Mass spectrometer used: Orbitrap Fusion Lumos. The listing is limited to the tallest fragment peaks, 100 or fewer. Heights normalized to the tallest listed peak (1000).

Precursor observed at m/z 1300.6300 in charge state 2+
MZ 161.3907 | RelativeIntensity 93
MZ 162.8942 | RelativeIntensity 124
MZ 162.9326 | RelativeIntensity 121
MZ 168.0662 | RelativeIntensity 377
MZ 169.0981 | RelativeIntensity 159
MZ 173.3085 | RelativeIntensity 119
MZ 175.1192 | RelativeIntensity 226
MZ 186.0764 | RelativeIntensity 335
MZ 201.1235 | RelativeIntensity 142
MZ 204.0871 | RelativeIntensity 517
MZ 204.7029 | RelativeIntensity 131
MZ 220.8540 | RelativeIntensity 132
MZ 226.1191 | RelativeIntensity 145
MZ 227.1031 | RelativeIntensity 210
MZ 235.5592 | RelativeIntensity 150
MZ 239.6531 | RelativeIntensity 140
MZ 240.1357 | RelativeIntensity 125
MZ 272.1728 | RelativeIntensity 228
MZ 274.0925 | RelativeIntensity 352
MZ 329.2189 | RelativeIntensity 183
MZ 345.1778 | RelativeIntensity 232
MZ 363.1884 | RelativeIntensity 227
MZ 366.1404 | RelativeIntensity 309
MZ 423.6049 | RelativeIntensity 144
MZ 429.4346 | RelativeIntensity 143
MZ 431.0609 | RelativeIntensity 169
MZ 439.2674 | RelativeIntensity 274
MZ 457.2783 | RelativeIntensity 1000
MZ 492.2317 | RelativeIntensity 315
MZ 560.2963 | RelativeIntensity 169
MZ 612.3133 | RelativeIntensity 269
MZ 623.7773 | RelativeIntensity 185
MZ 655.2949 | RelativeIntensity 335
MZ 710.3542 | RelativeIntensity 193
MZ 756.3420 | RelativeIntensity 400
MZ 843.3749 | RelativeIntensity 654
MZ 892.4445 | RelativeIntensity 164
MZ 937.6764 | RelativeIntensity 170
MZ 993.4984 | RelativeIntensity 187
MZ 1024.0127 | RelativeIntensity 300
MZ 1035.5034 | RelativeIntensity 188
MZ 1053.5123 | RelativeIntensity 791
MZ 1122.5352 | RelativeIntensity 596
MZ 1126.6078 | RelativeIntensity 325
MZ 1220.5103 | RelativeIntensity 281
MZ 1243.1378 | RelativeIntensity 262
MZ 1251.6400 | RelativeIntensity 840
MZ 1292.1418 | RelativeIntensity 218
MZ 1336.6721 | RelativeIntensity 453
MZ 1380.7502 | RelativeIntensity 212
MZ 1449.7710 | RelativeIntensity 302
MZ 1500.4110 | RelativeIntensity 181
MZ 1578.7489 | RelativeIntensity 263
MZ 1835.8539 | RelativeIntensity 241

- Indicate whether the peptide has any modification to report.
  Yes: phosphorylation on S13.

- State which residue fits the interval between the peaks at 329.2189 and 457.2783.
  With a residue mass of 128.0586, glutamine (Q) matches the gap of 128.0594.

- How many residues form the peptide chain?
  Length: 22 residues.

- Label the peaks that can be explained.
  y3+ = 363.1884, y4+ = 492.2317, y5+ = 655.2949, y6+ = 756.3420, y7+ = 843.3749, y9+ = 1053.5123, y10+ = 1220.5103, b2+ = 201.1235, b3+ = 329.2189, b4+ = 457.2783, b12+ = 1380.7502, y3-H2O+ = 345.1778, y9-H2O+ = 1035.5034, y10-H3PO4+ = 1122.5352, y12-H3PO4+ = 1336.6721, y16-H3PO4+ = 1835.8539, b4-H2O+ = 439.2674, b13-H3PO4+ = 1449.7710, p-H3PO4++ = 1251.6400, internal QP = 226.1191, internal PLEQNQ = 710.3542

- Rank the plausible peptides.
  SLKQPLEQNQTIS(+79.97)PLSTYEESK (prob. 99%)

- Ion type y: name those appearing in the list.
  y3, y4, y5, y6, y7, y9 and y10.

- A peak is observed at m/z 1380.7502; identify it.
  It is b12+ at m/z 1380.7502: the first 12 residues (SLKQPLEQNQTI), charge 1+.

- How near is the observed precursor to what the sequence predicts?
  That is an error of +1.4 ppm, since the calculated m/z is 1300.6282.

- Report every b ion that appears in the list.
  b2, b3, b4 and b12.